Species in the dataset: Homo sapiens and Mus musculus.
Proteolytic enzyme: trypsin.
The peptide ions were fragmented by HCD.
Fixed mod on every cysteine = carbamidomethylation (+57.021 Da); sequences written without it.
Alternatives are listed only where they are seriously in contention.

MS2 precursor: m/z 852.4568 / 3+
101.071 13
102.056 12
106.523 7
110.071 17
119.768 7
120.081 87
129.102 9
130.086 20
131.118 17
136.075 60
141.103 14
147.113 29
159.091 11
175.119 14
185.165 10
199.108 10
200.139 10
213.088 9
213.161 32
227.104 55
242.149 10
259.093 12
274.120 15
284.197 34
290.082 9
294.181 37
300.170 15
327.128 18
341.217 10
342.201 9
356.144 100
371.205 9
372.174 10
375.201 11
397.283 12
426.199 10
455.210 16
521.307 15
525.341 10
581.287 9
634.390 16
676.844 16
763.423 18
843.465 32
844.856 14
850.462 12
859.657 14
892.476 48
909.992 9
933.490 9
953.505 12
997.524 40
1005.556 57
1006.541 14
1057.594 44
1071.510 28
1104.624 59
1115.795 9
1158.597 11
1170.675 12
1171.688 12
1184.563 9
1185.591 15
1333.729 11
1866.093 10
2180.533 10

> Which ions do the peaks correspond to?
101.071: Q immonium | 102.056: E immonium | 120.081: F immonium | 129.102: y(1)-H2O | 130.086: y(1)-NH3 | 147.113: y(1) | 185.165: a(2) | 213.161: b(2) | 284.197: b(3) | 294.181: y(2) | 341.217: internal LQV | 342.201: internal VLE | 356.144: internal EPE | 372.174: internal LEE | 375.201: internal QVF | 397.283: b(4) | 455.210: internal PEEV | 521.307: y(4) | 525.341: b(5) | 634.390: y(5) | 763.423: y(6) | 850.462: b(10)-H2O | 892.476: y(7) | 997.524: b(11) | 1005.556: y(8) | 1104.624: y(9)

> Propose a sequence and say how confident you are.
VIALQAGGSAEPEEVVLEELQVFK
Est. probability: 0.99

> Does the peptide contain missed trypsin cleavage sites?
No missed sites.